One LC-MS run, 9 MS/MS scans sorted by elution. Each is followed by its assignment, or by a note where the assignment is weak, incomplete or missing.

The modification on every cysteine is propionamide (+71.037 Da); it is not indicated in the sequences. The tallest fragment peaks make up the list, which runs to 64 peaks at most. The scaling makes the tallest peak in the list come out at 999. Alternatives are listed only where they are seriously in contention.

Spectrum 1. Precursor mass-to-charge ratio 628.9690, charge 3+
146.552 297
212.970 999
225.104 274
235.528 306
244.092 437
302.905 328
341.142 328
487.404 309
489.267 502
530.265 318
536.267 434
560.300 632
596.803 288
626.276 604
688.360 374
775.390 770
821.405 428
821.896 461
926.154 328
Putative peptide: AGDPPSTPGAASTSQAASSPK
Assignment confidence: 90%
Modified residues: none
Protein: Outer mitochondrial membrane lipid metabolism regulator OPA3 (OPA3, A0A3Q1NN25)
Observed mass: 1883.885 Da
What each peak is: 775.39 -> y8, 560.30 -> y6, 626.28 -> b7, 489.27 -> y5, 244.09 -> b3, 821.41 -> y18++, 688.36 -> y7, 341.14 -> b4

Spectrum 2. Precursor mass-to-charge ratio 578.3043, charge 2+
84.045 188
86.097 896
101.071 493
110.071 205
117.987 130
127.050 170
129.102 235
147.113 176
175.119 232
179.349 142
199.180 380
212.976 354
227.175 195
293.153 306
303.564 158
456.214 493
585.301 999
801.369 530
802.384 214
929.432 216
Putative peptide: ILQSEPPSER
Assignment confidence: 90%
Modified residues: none
Protein: Double-stranded RNA-binding protein Staufen homolog 1 (STAU1, A0AAA9S8L6)
Observed mass: 1154.594 Da
What each peak is: 585.30 -> y5, 86.10 -> imm L/I, 801.37 -> y7, 456.21 -> y8-H2O++, 101.07 -> imm Q, 199.18 -> a2, 293.15 -> y5++, 175.12 -> y1, 929.43 -> y8, 227.18 -> b2, 84.05 -> imm E-H2O

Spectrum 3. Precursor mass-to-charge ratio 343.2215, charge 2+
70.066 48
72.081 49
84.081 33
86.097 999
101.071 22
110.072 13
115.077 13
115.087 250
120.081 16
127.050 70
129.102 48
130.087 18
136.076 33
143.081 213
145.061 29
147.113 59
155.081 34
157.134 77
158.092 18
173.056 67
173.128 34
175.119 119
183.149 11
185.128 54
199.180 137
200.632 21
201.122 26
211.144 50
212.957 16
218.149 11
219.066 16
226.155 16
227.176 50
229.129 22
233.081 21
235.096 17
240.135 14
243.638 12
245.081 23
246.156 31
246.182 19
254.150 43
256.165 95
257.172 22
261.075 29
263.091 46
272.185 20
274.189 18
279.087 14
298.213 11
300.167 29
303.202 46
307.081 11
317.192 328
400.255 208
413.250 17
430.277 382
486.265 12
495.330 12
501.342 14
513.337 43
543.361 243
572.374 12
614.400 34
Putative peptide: AALLAAR
Assignment confidence: 50%
Other possibilities: AALIAAR (50%)
Leucine and isoleucine cannot be told apart here.
Observed mass: 684.428 Da
What each peak is for the first candidate: 86.10 -> imm L/I, 430.28 -> y4, 317.19 -> y3, 115.09 -> a2, 543.36 -> y5, 143.08 -> b2, 199.18 -> internal LL-CO, 175.12 -> y1, 256.17 -> b3, 157.13 -> internal AL-CO, 185.13 -> internal AL, 227.18 -> internal LL, 614.40 -> y6, 246.16 -> y2, 300.17 -> y3-NH3, 229.13 -> y2-NH3, 272.19 -> y5++, 158.09 -> y1-NH3, 413.25 -> y4-NH3, 298.21 -> internal ALL

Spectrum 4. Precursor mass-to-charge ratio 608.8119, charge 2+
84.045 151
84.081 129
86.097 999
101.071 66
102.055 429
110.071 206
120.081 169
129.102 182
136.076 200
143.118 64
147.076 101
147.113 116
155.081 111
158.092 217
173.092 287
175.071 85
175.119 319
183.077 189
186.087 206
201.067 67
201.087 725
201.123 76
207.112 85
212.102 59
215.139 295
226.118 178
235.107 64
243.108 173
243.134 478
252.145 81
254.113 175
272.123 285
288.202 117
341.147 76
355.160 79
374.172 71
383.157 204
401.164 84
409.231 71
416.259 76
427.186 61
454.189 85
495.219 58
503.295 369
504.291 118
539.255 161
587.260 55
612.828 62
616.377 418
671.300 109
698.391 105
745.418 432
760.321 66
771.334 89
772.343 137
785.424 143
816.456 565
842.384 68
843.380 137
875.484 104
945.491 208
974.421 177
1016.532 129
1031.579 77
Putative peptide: EAAEAELSQLR
Assignment confidence: 99%
Modified residues: none
Protein: Golgin A3 (GOLGA3, A0AAA9SFD3)
Observed mass: 1215.609 Da
What each peak is: 86.10 -> imm L/I, 201.09 -> b2, 816.46 -> y7, 243.13 -> internal EL, 745.42 -> y6, 102.06 -> a1, 616.38 -> y5, 503.30 -> y4, 175.12 -> y1, 215.14 -> internal EL-CO, 173.09 -> a2, 272.12 -> b3, 158.09 -> y1-NH3, 945.49 -> y8, 383.16 -> b4-H2O, 183.08 -> b2-H2O, 254.11 -> b3-H2O, 84.05 -> imm E-H2O, 1016.53 -> y9, 288.20 -> y2, 454.19 -> b5-H2O, 401.16 -> b4, 416.26 -> y3, 201.12 -> internal LS, 101.07 -> imm Q

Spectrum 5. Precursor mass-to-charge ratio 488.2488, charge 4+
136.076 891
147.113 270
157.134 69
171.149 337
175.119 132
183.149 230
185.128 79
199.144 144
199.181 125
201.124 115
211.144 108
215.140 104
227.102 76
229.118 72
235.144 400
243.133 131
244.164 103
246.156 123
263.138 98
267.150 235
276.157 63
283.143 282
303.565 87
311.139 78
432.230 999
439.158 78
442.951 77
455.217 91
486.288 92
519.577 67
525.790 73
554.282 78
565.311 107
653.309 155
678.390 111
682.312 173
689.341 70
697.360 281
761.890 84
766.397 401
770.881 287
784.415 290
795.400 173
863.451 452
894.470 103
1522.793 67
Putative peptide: VYFFTQDHKPSNPLEK
Assignment confidence: 90%
Modified residues: none
Protein: Protein phosphatase 1A (PPM1A, O62829)
Observed mass: 1948.966 Da
What each peak is: 136.08 -> imm Y, 766.40 -> y7-H2O, 235.14 -> a2, 784.42 -> y7, 770.88 -> y13++, 697.36 -> y12++, 147.11 -> y1, 263.14 -> b2, 486.29 -> y4, 761.89 -> y13-H2O++, 1522.79 -> y13-H2O, 276.16 -> y2

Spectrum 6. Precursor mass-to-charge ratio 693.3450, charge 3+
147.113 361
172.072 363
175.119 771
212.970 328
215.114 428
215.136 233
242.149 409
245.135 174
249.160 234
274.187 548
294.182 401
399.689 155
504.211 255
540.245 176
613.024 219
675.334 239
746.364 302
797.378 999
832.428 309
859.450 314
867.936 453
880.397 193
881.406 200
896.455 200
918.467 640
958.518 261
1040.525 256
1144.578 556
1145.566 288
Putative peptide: GGGATALRPQEGSVPSGFDFK
Assignment confidence: 90%
Modified residues: none
Protein: alpha-1,2-Mannosidase (MAN1C1, E1B7B0)
Observed mass: 2077.013 Da
What each peak is: 797.38 -> y7, 918.47 -> y17++, 867.94 -> y16++, 294.18 -> y2, 172.07 -> b3, 147.11 -> y1, 832.43 -> y15++, 504.21 -> internal PSGFD, 896.46 -> y8

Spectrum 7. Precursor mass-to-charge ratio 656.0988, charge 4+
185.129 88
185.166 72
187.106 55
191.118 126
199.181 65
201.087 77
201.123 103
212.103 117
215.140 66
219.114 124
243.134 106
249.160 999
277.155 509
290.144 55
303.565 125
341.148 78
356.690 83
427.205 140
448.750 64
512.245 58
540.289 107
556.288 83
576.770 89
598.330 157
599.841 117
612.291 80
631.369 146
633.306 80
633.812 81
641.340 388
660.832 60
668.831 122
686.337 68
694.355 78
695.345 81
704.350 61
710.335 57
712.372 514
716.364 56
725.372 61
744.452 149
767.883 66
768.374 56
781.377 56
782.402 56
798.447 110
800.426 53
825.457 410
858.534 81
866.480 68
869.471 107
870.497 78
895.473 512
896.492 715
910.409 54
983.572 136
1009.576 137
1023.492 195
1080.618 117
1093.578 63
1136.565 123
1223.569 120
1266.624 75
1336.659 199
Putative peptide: YLLSFAHPPSADLEAIALATLHDR
Assignment confidence: 90%
Modified residues: none
Protein: Phosphoribosylformylglycinamidine synthase (PFAS, F1N4K1)
Observed mass: 2620.366 Da
What each peak is: 249.16 -> a2, 896.49 -> y8, 712.37 -> y6, 895.47 -> y17++, 277.16 -> b2, 825.46 -> y7, 641.34 -> y5, 427.21 -> y3, 1009.58 -> y9, 191.12 -> internal FA-CO, 219.11 -> internal FA, 1080.62 -> y10, 540.29 -> y4, 243.13 -> internal LE, 201.12 -> internal LS, 185.13 -> internal AI, 356.69 -> y6++, 695.35 -> y6-NH3, 694.36 -> y6-H2O, 201.09 -> internal EA, 215.14 -> internal TL, 448.75 -> y8++, 290.14 -> y2

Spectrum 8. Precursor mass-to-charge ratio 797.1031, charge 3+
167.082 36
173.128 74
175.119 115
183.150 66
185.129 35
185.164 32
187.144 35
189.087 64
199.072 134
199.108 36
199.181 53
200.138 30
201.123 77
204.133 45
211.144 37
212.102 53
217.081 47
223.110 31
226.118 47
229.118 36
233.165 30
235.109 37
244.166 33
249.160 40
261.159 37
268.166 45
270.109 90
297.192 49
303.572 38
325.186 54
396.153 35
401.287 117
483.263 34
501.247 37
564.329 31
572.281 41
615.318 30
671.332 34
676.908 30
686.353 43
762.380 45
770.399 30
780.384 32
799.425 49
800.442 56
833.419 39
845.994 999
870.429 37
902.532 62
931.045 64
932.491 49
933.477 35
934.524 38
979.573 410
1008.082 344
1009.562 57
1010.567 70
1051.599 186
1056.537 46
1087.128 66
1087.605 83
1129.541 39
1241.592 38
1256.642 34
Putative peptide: DTASGPGLPLERPLQEVLDLLR
Assignment confidence: 90%
Modified residues: none
Protein: RIPOR family member 3 (RIPOR3, A0A3Q1LU26)
Observed mass: 2388.287 Da
What each peak is: 845.99 -> y14++, 979.57 -> y17++, 1008.08 -> y18++, 1051.60 -> y19++, 199.07 -> b2-H2O, 401.29 -> y3, 175.12 -> y1, 270.11 -> b3-H2O, 201.12 -> internal EV-CO, 183.15 -> internal LP-CO, 1087.13 -> y20++, 931.05 -> y16++, 189.09 -> a2, 902.53 -> y15++, 325.19 -> internal GPGL, 212.10 -> internal GPG, 217.08 -> b2, 268.17 -> internal PGL, 211.14 -> internal LP, 229.12 -> internal EV

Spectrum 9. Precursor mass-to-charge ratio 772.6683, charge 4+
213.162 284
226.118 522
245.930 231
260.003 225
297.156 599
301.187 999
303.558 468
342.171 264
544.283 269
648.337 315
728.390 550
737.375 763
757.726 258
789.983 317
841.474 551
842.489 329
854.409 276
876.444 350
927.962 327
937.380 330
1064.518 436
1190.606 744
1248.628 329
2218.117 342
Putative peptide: FPLDAAIIFSDILVVPQALGMEVTM[Oxidation]VPGK
Assignment confidence: 90%
Modified residues: oxidation on M25
Protein: Uroporphyrinogen decarboxylase (UROD, A0AAA9RWR1)
Observed mass: 3086.644 Da
What each peak is: 301.19 -> y3, 737.38 -> y14++, 1190.61 -> b11, 297.16 -> internal PQA, 841.47 -> b8, 728.39 -> b7, 226.12 -> internal PQ, 1064.52 -> y10, 876.44 -> y8, 1248.63 -> y12, 648.34 -> y6, 544.28 -> b5

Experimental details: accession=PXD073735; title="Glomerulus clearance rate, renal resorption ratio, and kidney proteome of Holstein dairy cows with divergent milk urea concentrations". The sample comes from Bos taurus. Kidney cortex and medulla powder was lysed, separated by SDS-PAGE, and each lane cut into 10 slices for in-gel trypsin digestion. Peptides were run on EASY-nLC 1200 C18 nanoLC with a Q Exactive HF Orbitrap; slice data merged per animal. Experimental condition: strain: German Holstein; material: kidney cortex and medulla; medium: total mixed ration, 15% crude protein. Protein digestion was performed with trypsin. The instrument was Q Exactive HF.